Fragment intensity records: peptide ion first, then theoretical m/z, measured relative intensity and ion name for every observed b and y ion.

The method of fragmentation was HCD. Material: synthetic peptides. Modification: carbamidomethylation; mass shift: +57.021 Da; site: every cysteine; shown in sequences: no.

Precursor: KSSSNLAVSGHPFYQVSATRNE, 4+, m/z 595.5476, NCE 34
> (148.06, 20) "y1"
> (216.13, 2) "b2"
> (262.10, 3) "y2"
> (295.65, 1) "y5++"
> (303.17, 1) "b3"
> (309.17, 5) "b6++"
> (339.16, 3) "y6++"
> (344.68, 7) "b7++"
> (390.20, 2) "b4"
> (418.20, 5) "y3"
> (504.24, 23) "b5"
> (519.25, 33) "y4"
> (534.78, 16) "b11++"
> (568.29, 2) "b16+++"
> (583.30, 6) "b12++"
> (590.29, 46) "y5"
> (597.30, 2) "b17+++"
> (617.33, 28) "b6"
> (656.32, 3) "y11++"
> (656.84, 29) "b13++"
> (677.32, 100) "y6"
> (688.36, 19) "b7"
> (706.70, 2) "b20+++"
> (738.37, 36) "b14++"
> (753.36, 1) "y13++"
> (776.39, 24) "y7"
> (787.43, 6) "b8"
> (796.88, 4) "y14++"
> (802.40, 31) "b15++"
> (846.41, 4) "y15++"
> (851.93, 3) "b16++"
> (881.93, 2) "y16++"
> (904.45, 3) "y8"
> (931.48, 3) "b10"
> (1059.54, 1) "b20++"
> (1068.54, 10) "b11"
> (1311.63, 3) "y11"
> (1312.66, 2) "b13"

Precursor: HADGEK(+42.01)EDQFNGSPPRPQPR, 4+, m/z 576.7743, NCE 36
> (175.12, 11) "y1"
> (209.10, 28) "b2"
> (272.17, 4) "y2"
> (324.13, 14) "b3"
> (340.65, 15) "b6++"
> (375.72, 3) "y6++"
> (381.15, 3) "b4"
> (424.25, 46) "y7++"
> (467.76, 15) "y8++"
> (496.28, 72) "y9++"
> (497.28, 23) "y4"
> (510.19, 38) "b5"
> (553.30, 100) "y10++"
> (626.83, 95) "y11++"
> (680.30, 45) "b6"
> (690.86, 38) "y12++"
> (748.37, 25) "y13++"
> (809.34, 19) "b7"
> (812.89, 11) "y14++"
> (847.49, 3) "y7"
> (924.37, 12) "b8"
> (1052.43, 11) "b9"

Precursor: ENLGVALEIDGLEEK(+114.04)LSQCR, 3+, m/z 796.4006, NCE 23
> (175.12, 2) "y1"
> (244.09, 12) "b2"
> (335.15, 2) "y2"
> (357.18, 6) "b3"
> (414.20, 3) "b4"
> (463.21, 2) "y3"
> (513.27, 8) "b5"
> (550.24, 5) "y4"
> (584.30, 3) "b6"
> (663.32, 2) "y5"
> (667.33, 2) "y10++"
> (697.39, 2) "b7"
> (724.84, 6) "y11++"
> (781.39, 11) "y12++"
> (826.43, 1) "b8"
> (845.91, 22) "y13++"
> (902.45, 29) "y14++"
> (905.46, 1) "y6"
> (937.97, 100) "y15++"
> (987.50, 14) "y16++"
> (1016.01, 43) "y17++"
> (1034.50, 2) "y7"
> (1072.55, 15) "y18++"
> (1163.55, 2) "y8"
> (1333.65, 1) "y10"